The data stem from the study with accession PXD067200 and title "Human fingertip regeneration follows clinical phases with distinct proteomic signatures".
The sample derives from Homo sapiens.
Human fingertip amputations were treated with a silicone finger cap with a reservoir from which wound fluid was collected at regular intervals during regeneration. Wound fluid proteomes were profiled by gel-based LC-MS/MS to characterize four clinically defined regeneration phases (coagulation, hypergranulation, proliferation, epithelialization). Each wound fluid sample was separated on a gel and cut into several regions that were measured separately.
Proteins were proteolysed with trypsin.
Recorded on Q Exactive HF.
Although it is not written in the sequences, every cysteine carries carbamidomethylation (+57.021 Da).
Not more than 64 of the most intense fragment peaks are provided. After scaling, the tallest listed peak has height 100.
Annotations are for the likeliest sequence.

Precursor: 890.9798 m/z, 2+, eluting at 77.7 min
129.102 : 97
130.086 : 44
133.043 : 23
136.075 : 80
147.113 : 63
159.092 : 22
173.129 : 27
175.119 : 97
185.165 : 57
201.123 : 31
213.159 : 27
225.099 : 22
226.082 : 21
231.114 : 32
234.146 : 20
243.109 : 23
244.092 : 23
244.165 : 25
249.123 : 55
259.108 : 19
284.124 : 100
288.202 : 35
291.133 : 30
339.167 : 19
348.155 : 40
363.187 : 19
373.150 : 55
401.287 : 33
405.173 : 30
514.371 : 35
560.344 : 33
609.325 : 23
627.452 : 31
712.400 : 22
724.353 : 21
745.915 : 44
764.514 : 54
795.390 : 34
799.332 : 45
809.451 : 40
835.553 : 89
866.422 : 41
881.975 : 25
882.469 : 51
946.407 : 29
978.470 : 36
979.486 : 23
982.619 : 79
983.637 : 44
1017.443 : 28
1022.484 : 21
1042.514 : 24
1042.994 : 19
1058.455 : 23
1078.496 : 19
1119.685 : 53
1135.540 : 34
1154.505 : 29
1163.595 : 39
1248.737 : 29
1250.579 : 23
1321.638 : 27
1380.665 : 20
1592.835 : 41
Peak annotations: {"175.119": "y1 +R", "288.202": "y2 +L", "401.287": "y3 +I", "514.371": "y4 +L", "627.452": "y5 +L", "764.514": "y6 +H", "835.553": "y7 +A", "982.619": "y8 +F", "1119.685": "y9 +H", "560.344": "y9²⁺", "1248.737": "y10 +E", "745.915": "y13²⁺ +GGQ", "291.133": "b2 +[Formyl]-YV", "348.155": "b3 +G", "405.173": "b4 +G", "799.332": "b7 +QEH", "946.407": "b8 +F", "1017.443": "b9 +A", "1154.505": "b10 +H", "1380.665": "b12 +LL", "881.975": "precursor-H2O²⁺", "882.469": "precursor-NH3²⁺", "243.109": "int GGQ", "136.075": "Y immonium"}
Peptide matches:
#1 [Formyl]-YVGGQEHFAHLLILR | more likely than not, 80%
Precursor neutral mass: 1779.945 Da